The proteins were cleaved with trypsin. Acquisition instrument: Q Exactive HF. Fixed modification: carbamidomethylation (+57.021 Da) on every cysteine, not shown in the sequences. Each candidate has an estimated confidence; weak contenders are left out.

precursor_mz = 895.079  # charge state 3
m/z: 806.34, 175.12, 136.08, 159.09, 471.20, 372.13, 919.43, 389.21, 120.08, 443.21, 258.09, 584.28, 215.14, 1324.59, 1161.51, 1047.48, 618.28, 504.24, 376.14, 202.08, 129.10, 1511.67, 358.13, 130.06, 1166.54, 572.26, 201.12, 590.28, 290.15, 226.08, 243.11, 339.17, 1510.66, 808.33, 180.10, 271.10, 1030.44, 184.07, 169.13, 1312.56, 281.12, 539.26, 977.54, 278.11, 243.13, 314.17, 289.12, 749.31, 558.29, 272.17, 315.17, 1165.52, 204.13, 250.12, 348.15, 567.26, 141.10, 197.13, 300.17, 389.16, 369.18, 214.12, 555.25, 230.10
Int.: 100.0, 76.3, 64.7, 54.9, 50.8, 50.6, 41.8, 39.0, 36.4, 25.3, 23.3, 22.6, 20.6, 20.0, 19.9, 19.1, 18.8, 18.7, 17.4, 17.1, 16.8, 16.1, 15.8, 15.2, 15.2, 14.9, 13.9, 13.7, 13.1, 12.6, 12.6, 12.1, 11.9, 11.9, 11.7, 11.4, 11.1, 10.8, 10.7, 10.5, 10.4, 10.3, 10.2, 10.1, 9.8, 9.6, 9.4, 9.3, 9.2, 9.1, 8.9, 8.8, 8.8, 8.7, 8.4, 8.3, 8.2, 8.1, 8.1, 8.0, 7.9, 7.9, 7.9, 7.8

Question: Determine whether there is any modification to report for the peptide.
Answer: No reportable modification.

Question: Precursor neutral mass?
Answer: 2682.215 Da, where the mass equals 3 times (m/z − 1.00728).

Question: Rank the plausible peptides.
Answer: SSNSLTPCNVLWYNQLGMNDVDR
ID confidence: 99%

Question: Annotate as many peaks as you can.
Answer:
175.12	y1
290.15	y2
389.21	y3
504.24	y4
618.28	y5
749.31	y6
806.34	y7
919.43	y8
1047.48	y9
1161.51	y10
1324.59	y11
1510.66	y12
289.12	b3
376.14	b4
590.28	b6
1030.44	y9-NH3
271.10	b3-H2O
358.13	b4-H2O
572.26	b6-H2O
184.07	internal SN-H2O
197.13	internal LT-H2O
201.12	internal SL
202.08	internal SN
214.12	internal NV
215.14	internal LT
230.10	internal PC-CO
243.11	internal NQ
250.12	internal YN-CO
258.09	internal PC
272.17	internal LW-CO
278.11	internal YN
300.17	internal LW
315.17	internal NSL
372.13	internal PCN
471.20	internal PCNV
584.28	internal PCNVL
136.08	imm Y
159.09	imm W
1511.67	y12 13C

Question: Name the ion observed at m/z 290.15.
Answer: m/z 290.15 is assigned as y2, that is, the last 2 residues (DR), charge 1+.

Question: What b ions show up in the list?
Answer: b3, b4 and b6.

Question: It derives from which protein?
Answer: Phosphoenolpyruvate synthase (ppsA, B4EX56, Proteus mirabilis), residues 2 to 24.